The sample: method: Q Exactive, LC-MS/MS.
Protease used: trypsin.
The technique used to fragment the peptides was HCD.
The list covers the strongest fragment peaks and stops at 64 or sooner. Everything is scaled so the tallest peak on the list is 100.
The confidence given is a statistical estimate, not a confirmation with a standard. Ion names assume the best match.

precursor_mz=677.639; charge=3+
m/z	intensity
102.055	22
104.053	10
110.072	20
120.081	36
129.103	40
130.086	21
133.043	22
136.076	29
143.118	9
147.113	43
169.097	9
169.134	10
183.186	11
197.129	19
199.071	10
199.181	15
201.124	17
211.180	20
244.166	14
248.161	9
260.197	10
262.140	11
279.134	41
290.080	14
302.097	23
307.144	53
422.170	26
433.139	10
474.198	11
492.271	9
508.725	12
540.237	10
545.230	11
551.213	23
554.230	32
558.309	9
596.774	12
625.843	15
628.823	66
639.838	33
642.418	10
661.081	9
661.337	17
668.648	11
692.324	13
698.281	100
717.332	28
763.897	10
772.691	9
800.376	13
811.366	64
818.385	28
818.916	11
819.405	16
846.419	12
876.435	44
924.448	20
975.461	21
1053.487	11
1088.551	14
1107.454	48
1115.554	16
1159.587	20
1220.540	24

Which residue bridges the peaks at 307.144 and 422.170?
gap=115.026; residue=aspartate (D); residue mass=115.027

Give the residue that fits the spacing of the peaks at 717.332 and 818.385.
The distance between the peaks is 101.053, which fits the residue mass of threonine (T), 101.048.

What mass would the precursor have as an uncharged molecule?
2029.895 Da, i.e. (m/z − 1.00728) × 3.

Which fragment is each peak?
147.113 y1, 307.144 y2, 422.170 y3, 551.213 y4, 698.281 y5, 811.366 y6, 924.448 y7, 1053.487 y8, 717.332 b7, 818.385 b8, 1107.454 b10, 554.230 b10++, 1220.540 b11, 129.103 y1-H2O, 130.086 y1-NH3, 800.376 b8-H2O, 545.230 b10-H2O++, 143.118 a2, 290.080 internal C(+57.02)E, 102.055 immonium E, 104.053 immonium M, 120.081 immonium F, 133.043 immonium C(cam)

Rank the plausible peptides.
  LGMRGSN(+0.98)TC(+57.02)ELIFEDC(+57.02)K (prob. 0.99)

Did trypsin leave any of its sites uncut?
1, C-terminal to R4.

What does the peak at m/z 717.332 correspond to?
The signal at m/z 717.332 corresponds to b7, namely the first 7 residues (LGMRGSN), charge 1+.